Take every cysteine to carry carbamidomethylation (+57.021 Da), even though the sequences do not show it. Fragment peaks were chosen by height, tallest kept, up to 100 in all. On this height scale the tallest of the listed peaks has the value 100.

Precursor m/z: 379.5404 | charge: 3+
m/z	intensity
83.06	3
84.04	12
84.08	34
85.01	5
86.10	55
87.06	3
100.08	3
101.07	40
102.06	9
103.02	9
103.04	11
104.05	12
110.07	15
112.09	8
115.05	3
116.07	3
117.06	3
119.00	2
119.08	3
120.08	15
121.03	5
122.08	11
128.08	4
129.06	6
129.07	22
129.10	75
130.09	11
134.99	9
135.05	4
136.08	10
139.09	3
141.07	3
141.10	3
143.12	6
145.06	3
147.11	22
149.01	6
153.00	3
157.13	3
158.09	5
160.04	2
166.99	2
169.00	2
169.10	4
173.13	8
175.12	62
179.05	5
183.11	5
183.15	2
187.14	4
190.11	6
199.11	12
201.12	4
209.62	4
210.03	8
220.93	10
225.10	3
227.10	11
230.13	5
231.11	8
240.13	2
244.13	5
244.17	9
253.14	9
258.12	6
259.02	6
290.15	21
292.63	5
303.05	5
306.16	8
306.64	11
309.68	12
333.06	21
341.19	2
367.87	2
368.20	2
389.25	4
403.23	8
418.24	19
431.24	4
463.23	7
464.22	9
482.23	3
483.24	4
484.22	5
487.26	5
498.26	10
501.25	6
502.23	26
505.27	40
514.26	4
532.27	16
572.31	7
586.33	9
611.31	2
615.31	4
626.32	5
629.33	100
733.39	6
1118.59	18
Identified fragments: y1 (175.12); imm L/I (86.10); y4 (505.27); a1 (101.07); imm K-NH3 (84.08); b4-NH3 (502.23); y2 (290.15); y3 (418.24); imm F (120.08); y5^2 (309.68); imm Q-NH3 (84.04); y4^2 (253.14); imm R-NH3 (112.09); b4-H2O (501.25); y6 (733.39); y1-NH3 (158.09); y4-H2O^2 (244.13); y4-H2O (487.26); y3^2 (209.62); b5-NH3 (615.31); y7^2 (431.24)
Ranking:
* QFKDLSKDR 99%
PTMs: none | Theoretical neutral mass: 1135.5986 Da | Explained intensity: 36% | Bond coverage: 7 of 8 | Taxon: Saccharomyces cerevisiae | Neutral mass: 1135.599 Da | Residues the ladder does not order: Q1-F2

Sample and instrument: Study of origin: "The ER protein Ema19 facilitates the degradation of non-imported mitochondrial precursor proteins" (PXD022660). The study covers Chlamydomonas reinhardtii and Saccharomyces cerevisiae. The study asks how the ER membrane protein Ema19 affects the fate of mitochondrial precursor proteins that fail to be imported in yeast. Experimental condition: material: cell lysate; medium: full medium with 2% glucose; extract: GFP-Trap co-immunoprecipitation, on-bead tryptic digest. Proteolytic enzyme: trypsin. Instrument = Q Exactive HF. The peak lists were processed by MaxQuant, which moves fragments of known charge to their 1+ m/z.